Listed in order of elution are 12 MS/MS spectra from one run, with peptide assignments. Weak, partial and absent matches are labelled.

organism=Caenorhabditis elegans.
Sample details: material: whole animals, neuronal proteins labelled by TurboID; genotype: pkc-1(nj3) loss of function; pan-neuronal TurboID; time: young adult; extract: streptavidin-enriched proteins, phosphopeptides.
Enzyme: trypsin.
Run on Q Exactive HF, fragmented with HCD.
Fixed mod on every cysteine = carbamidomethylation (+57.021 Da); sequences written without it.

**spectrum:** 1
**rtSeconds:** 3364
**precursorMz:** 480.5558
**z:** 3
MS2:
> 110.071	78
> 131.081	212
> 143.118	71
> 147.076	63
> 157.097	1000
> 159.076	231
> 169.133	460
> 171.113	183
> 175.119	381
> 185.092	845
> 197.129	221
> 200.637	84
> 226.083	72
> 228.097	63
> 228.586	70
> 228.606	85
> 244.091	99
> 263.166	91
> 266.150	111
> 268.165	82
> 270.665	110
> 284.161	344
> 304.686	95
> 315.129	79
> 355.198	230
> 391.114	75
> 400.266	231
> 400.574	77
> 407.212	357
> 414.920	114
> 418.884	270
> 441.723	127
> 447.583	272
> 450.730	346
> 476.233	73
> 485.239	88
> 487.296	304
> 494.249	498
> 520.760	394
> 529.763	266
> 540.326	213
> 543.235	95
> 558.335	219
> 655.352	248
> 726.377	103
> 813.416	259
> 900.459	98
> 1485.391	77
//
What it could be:
  SPVASSSADAS(ph)PKR (prob. 85%)
  SPVASSS(ph)ADASPKR (prob. 15%)
Too few site-determining ions to place the modification firmly.
Calculated mass: 1438.6453 Da | Bonds covered: 5 of 13 | Order not fixed by the main ion series: S1-P2, S5-S11, P12-K13
Labelled peaks, assuming the first: int(AS-CO) = 131.081; int(VA-CO) = 143.118; a2+ = 157.097; int(AS) = 159.076; int(PV-CO) = 169.133; int(VA) = 171.113; y1+ = 175.119; b2+ = 185.092; int(PV) = 197.129; y3++ = 200.637; b3-H2O+ = 266.150; int(PVA) = 268.165; y5-H3PO4++ = 270.665; b3+ = 284.161; b4+ = 355.198; y3+ = 400.266; y8-H3PO4++ = 407.212; y9-H3PO4++ = 450.730; y10-H3PO4++ = 494.249; y11-H3PO4++ = 529.763; y5-H3PO4+ = 540.326; y10++ = 543.235; y6-H3PO4+ = 655.352; y8-H3PO4+ = 813.416; y9-H3PO4+ = 900.459

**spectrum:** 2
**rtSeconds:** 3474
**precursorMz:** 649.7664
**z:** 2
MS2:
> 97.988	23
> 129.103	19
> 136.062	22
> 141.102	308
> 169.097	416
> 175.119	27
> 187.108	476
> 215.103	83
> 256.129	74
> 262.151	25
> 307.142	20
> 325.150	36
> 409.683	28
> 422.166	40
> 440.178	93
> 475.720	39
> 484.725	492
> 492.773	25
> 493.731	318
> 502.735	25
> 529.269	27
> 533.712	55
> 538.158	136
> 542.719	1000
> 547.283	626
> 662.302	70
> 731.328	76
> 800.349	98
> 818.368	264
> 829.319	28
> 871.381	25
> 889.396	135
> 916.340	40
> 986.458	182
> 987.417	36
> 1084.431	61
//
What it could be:
  DVPASS(ph)DPTSSR (prob. 90%)
  DVPAS(ph)SDPTSSR (prob. 5%)
Too few site-determining ions to place the modification firmly.
Calculated mass: 1297.5187 Da | Bonds covered: 5 of 11 | Order not fixed by the main ion series: D1-V2, P3-A4, S5-D7, P8-S10
Labelled peaks, assuming the first: int(PA-CO) = 141.102; int(PA) = 169.097; y1+ = 175.119; a2+ = 187.108; b2+ = 215.103; int(PAS) = 256.129; y2+ = 262.151; y8-H3PO4++ = 409.683; y10-H3PO4++ = 493.731; y5-H2O+ = 529.269; y10-H2O++ = 533.712; int(PASS(ph)D) = 538.158; y10++ = 542.719; y5+ = 547.283; y7-H3PO4+ = 731.328; y8-H3PO4+ = 818.368; y9-H3PO4+ = 889.396; y8+ = 916.340; y10-H3PO4+ = 986.458; y10+ = 1084.431

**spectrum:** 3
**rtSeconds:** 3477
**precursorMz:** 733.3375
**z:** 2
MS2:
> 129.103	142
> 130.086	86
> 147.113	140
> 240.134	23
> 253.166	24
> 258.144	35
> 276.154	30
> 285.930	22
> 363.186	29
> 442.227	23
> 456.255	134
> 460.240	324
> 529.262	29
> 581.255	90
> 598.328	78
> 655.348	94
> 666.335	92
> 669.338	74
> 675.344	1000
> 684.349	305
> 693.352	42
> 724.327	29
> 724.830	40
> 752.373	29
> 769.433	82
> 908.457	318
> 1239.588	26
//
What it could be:
  IRADAAGPSS(ph)PSEK (prob. 95%)
  IRADAAGPS(ph)SPSEK (prob. 5%)
Too few site-determining ions to place the modification firmly.
Calculated mass: 1464.6610 Da | Bonds covered: 7 of 13 | Order not fixed by the main ion series: I1-D4, P8-S10
Labelled peaks, assuming the first: y1-H2O+ = 129.103; y1-NH3+ = 130.086; y1+ = 147.113; b2-NH3+ = 253.166; y2-H2O+ = 258.144; y2+ = 276.154; y3+ = 363.186; y4-H2O+ = 442.227; b4+ = 456.255; y4+ = 460.240; y5-H3PO4+ = 529.262; b6+ = 598.328; b7+ = 655.348; parent-H3PO4++ = 684.349; parent-H2O++ = 724.327; parent-NH3++ = 724.830; b10-H3PO4+ = 908.457

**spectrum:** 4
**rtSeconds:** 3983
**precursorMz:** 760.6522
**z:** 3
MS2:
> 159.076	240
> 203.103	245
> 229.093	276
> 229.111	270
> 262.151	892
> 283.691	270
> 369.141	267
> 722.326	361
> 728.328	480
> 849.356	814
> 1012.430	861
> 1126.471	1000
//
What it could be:
  ASIDDRSS(ph)NKNYDEDVESR (prob. 40%)
  ASIDDRS(ph)SNKNYDEDVESR (prob. 40%)
  AS(ph)IDDRSSNKNYDEDVESR (prob. 5%)
Too few site-determining ions to place the modification firmly.
Labelled peaks, assuming the first: b2+ = 159.076; y2+ = 262.151; b7-NH3+ = 728.328; y7+ = 849.356; y8+ = 1012.430; y9+ = 1126.471

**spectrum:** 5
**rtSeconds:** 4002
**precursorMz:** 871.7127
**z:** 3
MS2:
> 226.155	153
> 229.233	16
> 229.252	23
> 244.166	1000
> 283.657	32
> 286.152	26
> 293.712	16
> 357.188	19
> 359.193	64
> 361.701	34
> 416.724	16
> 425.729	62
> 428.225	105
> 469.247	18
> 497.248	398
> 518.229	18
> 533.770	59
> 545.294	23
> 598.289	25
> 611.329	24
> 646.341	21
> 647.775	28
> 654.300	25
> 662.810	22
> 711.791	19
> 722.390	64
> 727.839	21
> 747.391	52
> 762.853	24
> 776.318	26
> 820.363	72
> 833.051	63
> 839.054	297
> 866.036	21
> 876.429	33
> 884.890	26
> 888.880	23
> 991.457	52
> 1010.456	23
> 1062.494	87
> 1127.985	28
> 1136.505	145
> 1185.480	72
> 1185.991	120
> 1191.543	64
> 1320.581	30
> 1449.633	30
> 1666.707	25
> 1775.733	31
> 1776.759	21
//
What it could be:
  REAAS(ph)PKQSEEEEADETTSVDPK (prob. 99%)
Calculated mass: 2612.1127 Da | Bonds covered: 16 of 22 | Order not fixed by the main ion series: R1-E2, S5-K7, Q8-S9, S19-V20, P22-K23
Labelled peaks: y2-H2O+ = 226.155; y2+ = 244.166; b2+ = 286.152; b3+ = 357.188; y3+ = 359.193; b7-H3PO4++ = 361.701; b8-H3PO4++ = 425.729; b4+ = 428.225; b9-H3PO4++ = 469.247; b5-H3PO4+ = 497.248; b9++ = 518.229; b10-H3PO4++ = 533.770; y5+ = 545.294; b11-H3PO4++ = 598.289; y6+ = 646.341; b12-H3PO4++ = 662.810; b12++ = 711.791; b7-H3PO4+ = 722.390; y7+ = 747.391; b14-H3PO4++ = 762.853; b13++ = 776.318; b7+ = 820.363; parent-H3PO4+++ = 839.054; parent-NH3+++ = 866.036; y8+ = 876.429; b16-H3PO4++ = 884.890; y16-NH3++ = 888.880; y9+ = 991.457; y10+ = 1062.494; b20++ = 1127.985; b21-H3PO4++ = 1136.505; b21++ = 1185.480; b21++ 13C = 1185.991; y11+ = 1191.543; y12+ = 1320.581; y13+ = 1449.633; y16-H2O+ = 1775.733

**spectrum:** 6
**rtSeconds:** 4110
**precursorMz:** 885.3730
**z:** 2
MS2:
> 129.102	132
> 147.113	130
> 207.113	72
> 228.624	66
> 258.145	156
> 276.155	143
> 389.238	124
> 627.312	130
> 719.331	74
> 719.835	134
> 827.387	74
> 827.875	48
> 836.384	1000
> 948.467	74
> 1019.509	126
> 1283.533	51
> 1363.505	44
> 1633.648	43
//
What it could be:
  SFDS(ph)PHASEQSQIEK (prob. 98%)
Calculated mass: 1768.7305 Da | Bonds covered: 6 of 14 | Order not fixed by the main ion series: S1-S4, P5-H6, S8-Q12
Labelled peaks: y1-H2O+ = 129.102; y1+ = 147.113; a2+ = 207.113; y2-H2O+ = 258.145; y2+ = 276.155; y3+ = 389.238; y11++ = 627.312; y13-H3PO4++ = 719.331; parent-H3PO4++ = 836.384; y8+ = 948.467; y9+ = 1019.509; b12-H3PO4+ = 1283.533; b12-H2O+ = 1363.505

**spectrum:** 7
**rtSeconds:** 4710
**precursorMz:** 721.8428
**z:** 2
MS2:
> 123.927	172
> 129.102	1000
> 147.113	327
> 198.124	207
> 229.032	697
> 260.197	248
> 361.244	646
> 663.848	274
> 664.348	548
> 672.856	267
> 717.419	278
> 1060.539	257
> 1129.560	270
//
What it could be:
  KS(ph)SEDVGEGITLK (prob. 50%)
  KSS(ph)EDVGEGITLK (prob. 45%)
Too few site-determining ions to place the modification firmly.
Labelled peaks, assuming the first: y1-H2O+ = 129.102; y1+ = 147.113; b2-H3PO4+ = 198.124; y2+ = 260.197; y3+ = 361.244; parent-H3PO4++ = 672.856; y7+ = 717.419

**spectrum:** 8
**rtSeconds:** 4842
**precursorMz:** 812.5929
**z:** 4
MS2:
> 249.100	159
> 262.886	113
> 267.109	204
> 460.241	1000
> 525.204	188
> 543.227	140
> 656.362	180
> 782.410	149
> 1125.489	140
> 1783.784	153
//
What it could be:
  EHFEPEDDHSHVVGSQEYSASGS(ph)PVPSEK (prob. 55%)
Labelled peaks: b2-H2O+ = 249.100; b2+ = 267.109; y4+ = 460.241; b4+ = 543.227; y6+ = 656.362; y8-H3PO4+ = 782.410; y11+ = 1125.489

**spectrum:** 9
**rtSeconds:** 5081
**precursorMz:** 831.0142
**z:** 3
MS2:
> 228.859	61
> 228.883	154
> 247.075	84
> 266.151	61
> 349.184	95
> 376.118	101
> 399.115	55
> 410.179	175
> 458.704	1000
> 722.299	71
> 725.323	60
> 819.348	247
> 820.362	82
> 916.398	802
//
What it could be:
  MDELEKYSSES(ph)PVPPEEDSSR (prob. 60%)
  MDELEKYSS(ph)ESPVPPEEDSSR (prob. 10%)
  MDELEKYS(ph)SESPVPPEEDSSR (prob. 10%)
Too few site-determining ions to place the modification firmly.
Labelled peaks, assuming the first: b2+ = 247.075; y3+ = 349.184; b3+ = 376.118; y7++ = 410.179; y8++ = 458.704; y6+ = 722.299; y7+ = 819.348; y8+ = 916.398

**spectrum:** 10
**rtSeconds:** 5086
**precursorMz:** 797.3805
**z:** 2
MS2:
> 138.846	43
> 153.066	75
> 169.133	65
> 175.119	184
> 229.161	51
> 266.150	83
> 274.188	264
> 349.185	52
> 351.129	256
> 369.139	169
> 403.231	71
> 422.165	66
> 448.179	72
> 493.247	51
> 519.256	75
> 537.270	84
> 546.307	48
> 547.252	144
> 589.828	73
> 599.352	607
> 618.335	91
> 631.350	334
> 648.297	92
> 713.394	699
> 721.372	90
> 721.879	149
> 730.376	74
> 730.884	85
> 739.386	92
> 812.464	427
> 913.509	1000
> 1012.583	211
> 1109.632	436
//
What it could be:
  ESTS(ph)PVTVNPVEVR (prob. 95%)
Calculated mass: 1592.7447 Da | Bonds covered: 9 of 13 | Order not fixed by the main ion series: E1-S4, P10-V11
Labelled peaks: y1+ = 175.119; y2+ = 274.188; y3+ = 403.231; y11-H3PO4++ = 589.828; y5+ = 599.352; y6+ = 713.394; y7+ = 812.464; y8+ = 913.509; y9+ = 1012.583; y10+ = 1109.632

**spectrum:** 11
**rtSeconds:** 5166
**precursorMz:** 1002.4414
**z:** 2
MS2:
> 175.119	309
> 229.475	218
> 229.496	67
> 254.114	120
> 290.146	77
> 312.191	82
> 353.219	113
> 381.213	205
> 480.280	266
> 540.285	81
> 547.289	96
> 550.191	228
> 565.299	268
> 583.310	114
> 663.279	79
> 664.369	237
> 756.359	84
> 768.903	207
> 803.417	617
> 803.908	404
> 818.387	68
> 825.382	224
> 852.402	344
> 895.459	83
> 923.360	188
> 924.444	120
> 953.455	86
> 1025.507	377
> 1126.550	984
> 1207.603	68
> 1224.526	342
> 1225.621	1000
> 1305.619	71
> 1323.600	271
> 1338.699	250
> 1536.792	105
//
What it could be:
  TTS(ph)PTIVTTVS(ph)SEHLDR (prob. 85%)
  TTS(ph)PTIVTTVSS(ph)EHLDR (prob. 10%)
Too few site-determining ions to place the modification firmly.
Calculated mass: 2002.8650 Da | Bonds covered: 7 of 16 | Order not fixed by the main ion series: T1-I6, T8-V10, S12-E13, H14-L15
Labelled peaks, assuming the first: y1+ = 175.119; y2+ = 290.146; int(PTI) = 312.191; y4+ = 540.285; b5-H2O+ = 550.191; b6-H3PO4+ = 583.310; b6-H2O+ = 663.279; y6+ = 756.359; y14-H3PO4++ = 768.903; y7-H3PO4+ = 825.382; y15-H3PO4++ = 852.402; y7+ = 923.360; y8-H3PO4+ = 924.444; parent-H3PO4++ = 953.455; y9-H3PO4+ = 1025.507; y10-H3PO4+ = 1126.550; y10+ = 1224.526; y11-H3PO4+ = 1225.621; y11+ = 1323.600; y12-H3PO4+ = 1338.699; y14-H3PO4+ = 1536.792

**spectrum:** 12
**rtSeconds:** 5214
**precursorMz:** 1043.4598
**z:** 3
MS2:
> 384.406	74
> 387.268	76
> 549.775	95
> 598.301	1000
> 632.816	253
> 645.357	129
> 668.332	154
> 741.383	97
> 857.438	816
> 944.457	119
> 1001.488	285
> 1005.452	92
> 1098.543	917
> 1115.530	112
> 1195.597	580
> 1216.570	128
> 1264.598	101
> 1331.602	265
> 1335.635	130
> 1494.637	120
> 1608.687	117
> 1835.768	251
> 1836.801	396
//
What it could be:
  KPVESAEESSATDYNSAS(ph)PPGSPDEEVLR (prob. 95%)
Calculated mass: 3127.3507 Da | Bonds covered: 12 of 28 | Order not fixed by the main ion series: K1-E7, E8-A11, Y14-N15, S16-S18, P23-D24, V27-R29
Labelled peaks: y3+ = 387.268; y10++ = 549.775; y11++ = 598.301; y12-H3PO4++ = 632.816; y5+ = 645.357; y13-H3PO4++ = 668.332; b7+ = 741.383; y7+ = 857.438; y8+ = 944.457; y9+ = 1001.488; y10+ = 1098.543; b11+ = 1115.530; y11+ = 1195.597; b12+ = 1216.570; b13+ = 1331.602; b15+ = 1608.687